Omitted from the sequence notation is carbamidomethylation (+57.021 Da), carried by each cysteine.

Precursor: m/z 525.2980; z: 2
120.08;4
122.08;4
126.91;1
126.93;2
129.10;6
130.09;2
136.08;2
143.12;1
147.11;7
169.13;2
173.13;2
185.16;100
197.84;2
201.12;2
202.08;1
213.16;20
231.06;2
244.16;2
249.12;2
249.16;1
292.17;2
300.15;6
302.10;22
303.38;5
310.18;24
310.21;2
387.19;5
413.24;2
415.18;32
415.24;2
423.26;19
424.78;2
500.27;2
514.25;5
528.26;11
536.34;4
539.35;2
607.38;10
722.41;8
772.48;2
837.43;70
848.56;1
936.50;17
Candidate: LVDDAIIYK, probability 99%
Monoisotopic mass: 1048.5805 Da | Species: Stylophora pistillata | Observed mass: 1048.581 Da | Residues the ladder does not order: none
Labelled peaks:
a2	185.16
y7	837.43
internal-DDAI	415.18
y2	310.18
internal-DDA	302.10
b2	213.16
y3	423.26
y8	936.50
y5	607.38
y6	722.41
y1	147.11
internal-DAI	300.15
y1-H2O	129.10
b5	514.25
y4	536.34
imm. Y	136.08
y1-NH3	130.09
y2-H2O	292.17
internal-DAII	413.24
internal-DD	231.06

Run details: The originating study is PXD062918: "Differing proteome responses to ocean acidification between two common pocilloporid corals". The analysed material came from Stylophora pistillata. The study asks how two pocilloporid corals, Stylophora pistillata and Pocillopora damicornis, adjust their proteomes to ocean acidification. Colonies were kept for about two months in seawater at control (~480 ppm), moderate (~940 ppm) or high (~2800 ppm) pCO2, and whole-body tissue was analysed by label-free quantitative proteomics with three or more replicates per species and treatment. Tissue lysed in 5% SDS buffer with grinding and sonication, reduced (DTT), alkylated (IAA), ethanol-precipitated, digested with trypsin, C18 SPE desalted; label-free LC-MS/MS on Q Exactive HF (P. damicornis) and Orbitrap Fusion Lumos. The proteins underwent trypsin digestion. Fragmentation was carried out by HCD.